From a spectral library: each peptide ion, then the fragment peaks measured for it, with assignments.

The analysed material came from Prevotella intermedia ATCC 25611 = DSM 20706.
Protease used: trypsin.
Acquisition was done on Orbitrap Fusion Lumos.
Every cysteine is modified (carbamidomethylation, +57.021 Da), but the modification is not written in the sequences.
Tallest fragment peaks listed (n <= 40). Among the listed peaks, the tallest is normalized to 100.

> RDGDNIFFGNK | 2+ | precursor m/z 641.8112
1) 120.080[74] immonium F
2) 129.102[100] y1-H2O
3) 130.086[16] y1-NH3
4) 135.559[16]
5) 136.075[17]
6) 147.112[42] y1
7) 159.112[24]
8) 178.242[66]
9) 209.660[18]
10) 245.743[19]
11) 246.146[18]
12) 250.699[17]
13) 261.156[22] y2
14) 272.135[24] b2
15) 273.416[18]
16) 276.166[24]
17) 283.140[35]
18) 284.172[98]
19) 297.650[23]
20) 318.177[46] y3
21) 340.924[18]
22) 389.700[18]
23) 444.184[26] b4
24) 465.245[51] y4
25) 558.229[34] b5
26) 569.745[19]
27) 581.385[21]
28) 612.315[22] y5
29) 633.303[39] precursor-NH3++
30) 671.309[46] b6
31) 790.384[26] a7
32) 818.379[79] b7
33) 827.360[22]
34) 926.981[19]
35) 937.453[43] a8
36) 965.445[31] b8
37) 1022.469[40] b9
38) 1023.472[46] b9 iso1
39) 1136.510[31] b10
40) 1137.495[40]
Conf.: near certain, 99%

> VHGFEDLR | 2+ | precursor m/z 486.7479
1) 86.096[47] immonium L/I
2) 110.071[46] immonium H
3) 120.080[8] immonium F
4) 129.102[10]
5) 136.075[79]
6) 147.112[7]
7) 164.118[6]
8) 166.061[43]
9) 175.118[15] y1
10) 178.242[6]
11) 195.087[9] HG internal
12) 197.128[5]
13) 209.103[8]
14) 209.139[16] a2
15) 215.139[35]
16) 220.108[24]
17) 225.123[5]
18) 237.134[49] b2
19) 243.133[25]
20) 288.203[96] y2
21) 294.155[7] b3
22) 299.138[39]
23) 308.165[15]
24) 327.134[9]
25) 333.176[16]
26) 355.208[17]
27) 398.181[8]
28) 400.160[8]
29) 437.214[50] y7++
30) 448.203[11]
31) 469.225[16]
32) 518.272[6]
33) 547.271[16]
34) 586.225[26]
35) 615.323[43]
36) 646.339[36]
37) 679.341[11] y5
38) 685.292[7] b6
39) 736.360[100] y6
40) 809.402[14]
Conf.: near certain, 99%

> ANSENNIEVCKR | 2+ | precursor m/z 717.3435
1) 99.094[10]
2) 109.560[15]
3) 110.071[13]
4) 115.562[13]
5) 122.532[12]
6) 124.997[14]
7) 128.280[15]
8) 129.102[49]
9) 129.932[13]
10) 139.476[14]
11) 141.065[21]
12) 147.113[25]
13) 172.706[18]
14) 175.119[45] y1
15) 186.087[51] b2
16) 230.075[20]
17) 245.206[18]
18) 274.187[35]
19) 351.984[18]
20) 384.152[25] b4-H2O
21) 451.680[19]
22) 463.244[26] y3
23) 562.312[59] y4
24) 576.783[21]
25) 624.800[37] y10++
26) 670.823[28]
27) 691.356[100] y5
28) 709.331[42]
29) 722.147[26]
30) 804.440[68] y6
31) 812.041[20]
32) 837.548[29]
33) 872.058[21]
34) 918.477[29] y7
35) 961.429[20]
36) 1032.523[65] y8
37) 1248.599[42] y10
Conf.: near certain, 99%